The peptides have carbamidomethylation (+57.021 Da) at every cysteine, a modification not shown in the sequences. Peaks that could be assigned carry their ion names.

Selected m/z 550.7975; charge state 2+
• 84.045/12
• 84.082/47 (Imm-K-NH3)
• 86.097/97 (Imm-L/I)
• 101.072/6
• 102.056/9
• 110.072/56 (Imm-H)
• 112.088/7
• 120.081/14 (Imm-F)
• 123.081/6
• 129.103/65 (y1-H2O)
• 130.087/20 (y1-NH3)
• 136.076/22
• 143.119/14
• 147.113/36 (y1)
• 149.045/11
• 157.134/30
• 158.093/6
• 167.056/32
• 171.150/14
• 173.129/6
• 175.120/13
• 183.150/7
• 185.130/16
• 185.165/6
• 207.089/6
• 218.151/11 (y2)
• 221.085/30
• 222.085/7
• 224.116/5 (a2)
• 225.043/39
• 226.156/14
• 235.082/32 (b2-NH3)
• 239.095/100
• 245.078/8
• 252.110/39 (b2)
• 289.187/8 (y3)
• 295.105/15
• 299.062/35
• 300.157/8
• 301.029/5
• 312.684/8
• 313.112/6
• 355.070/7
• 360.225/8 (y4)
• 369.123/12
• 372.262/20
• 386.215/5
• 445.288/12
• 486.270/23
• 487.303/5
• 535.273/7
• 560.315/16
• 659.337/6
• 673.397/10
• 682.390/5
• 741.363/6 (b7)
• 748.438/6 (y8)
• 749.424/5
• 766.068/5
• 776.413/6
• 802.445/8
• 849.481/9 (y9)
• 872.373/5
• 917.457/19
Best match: NHTGFLAAAAK
Assignment confidence: 0.99
Chemical formula: C49H77N15O14
Explained intensity: 40%
Backbone bonds with an ion: 6 of 10
Protein: Putative Mannosyltransferase (NITMOv2_3519, A0A0K2GG51)
Species: Nitrospira moscoviensis
Measured neutral mass: 1099.580 Da
Residues the ladder does not order: N1-H2, G4-A7

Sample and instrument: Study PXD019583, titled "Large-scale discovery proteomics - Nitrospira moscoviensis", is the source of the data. The sample material stems from Nitrospira moscoviensis. Sample conditions: strain: M-1; genome: NZ_CP011801.1; material: cells; medium: NOB mineral salts medium with nitrite; setting: membrane bioreactor, steady state; extract: membrane protein fraction (DDM solubilised). Proteins were proteolysed with trypsin. Instrument for these spectra: Q Exactive.